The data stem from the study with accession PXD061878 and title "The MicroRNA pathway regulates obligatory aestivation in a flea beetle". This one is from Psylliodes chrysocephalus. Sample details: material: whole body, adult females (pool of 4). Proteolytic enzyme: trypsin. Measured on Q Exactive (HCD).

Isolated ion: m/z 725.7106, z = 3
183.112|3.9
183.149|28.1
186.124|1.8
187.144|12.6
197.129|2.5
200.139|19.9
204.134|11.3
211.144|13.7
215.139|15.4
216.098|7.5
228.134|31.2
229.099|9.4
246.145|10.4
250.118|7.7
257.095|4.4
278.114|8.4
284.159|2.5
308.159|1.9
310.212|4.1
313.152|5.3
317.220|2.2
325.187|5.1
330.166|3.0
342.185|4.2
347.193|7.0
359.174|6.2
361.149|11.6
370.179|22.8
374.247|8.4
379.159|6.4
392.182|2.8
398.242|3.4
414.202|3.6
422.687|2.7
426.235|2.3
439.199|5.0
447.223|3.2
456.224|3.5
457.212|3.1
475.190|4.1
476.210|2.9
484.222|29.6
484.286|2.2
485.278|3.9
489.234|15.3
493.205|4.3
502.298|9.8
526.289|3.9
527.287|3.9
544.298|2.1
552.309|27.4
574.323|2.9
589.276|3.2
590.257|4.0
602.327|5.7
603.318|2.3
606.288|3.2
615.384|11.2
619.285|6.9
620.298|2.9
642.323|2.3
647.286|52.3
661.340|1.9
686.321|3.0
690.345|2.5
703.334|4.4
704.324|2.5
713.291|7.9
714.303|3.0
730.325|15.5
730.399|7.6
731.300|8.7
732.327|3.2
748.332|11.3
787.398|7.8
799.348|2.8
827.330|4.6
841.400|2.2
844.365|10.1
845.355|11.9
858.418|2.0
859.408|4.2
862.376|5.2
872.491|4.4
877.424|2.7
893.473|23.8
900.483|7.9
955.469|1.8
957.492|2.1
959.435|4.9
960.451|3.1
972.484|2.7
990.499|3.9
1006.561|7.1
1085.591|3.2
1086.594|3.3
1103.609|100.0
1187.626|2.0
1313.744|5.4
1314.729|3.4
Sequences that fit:
1. C(+39.99)LLNYTNPLPLYDIQGIGK, 75%
2. anything else, 25%
Measured neutral mass: 2174.110 Da
Annotation: {"y2": 204.134, "y3": 317.220, "y5": 502.298, "y6": 615.384, "y8": 893.473, "y9": 1006.561, "y10": 1103.609, "y10++": 552.309, "y12": 1313.744, "b2": 257.095, "b3": 370.179, "b4": 484.222, "b5": 647.286, "b6": 748.332, "b7": 862.376, "b8": 959.435, "y2-H2O": 186.124, "y10-H2O": 1085.591, "b6-H2O": 730.325, "b6-NH3": 731.300, "b7-H2O": 844.365, "b7-NH3": 845.355, "a2": 229.099, "a3": 342.185, "a4": 456.224, "int(PL-CO)": 183.149, "int(LN-CO)": 200.139, "int(PL)": 211.144, "int(TN)": 216.098, "int(LN)": 228.134, "int(NY-CO)": 250.118, "int(NY)": 278.114, "int(TNP)": 313.152, "int(NPL)": 325.187, "int(NYT-H2O)": 361.149, "int(NYT)": 379.159, "int(LYD)": 392.182, "int(TNPL)": 426.235, "int(YTNP)": 476.210, "int(PLYD)": 489.234, "int(NYTN)": 493.205, "y10-H2O iso1": 1086.594}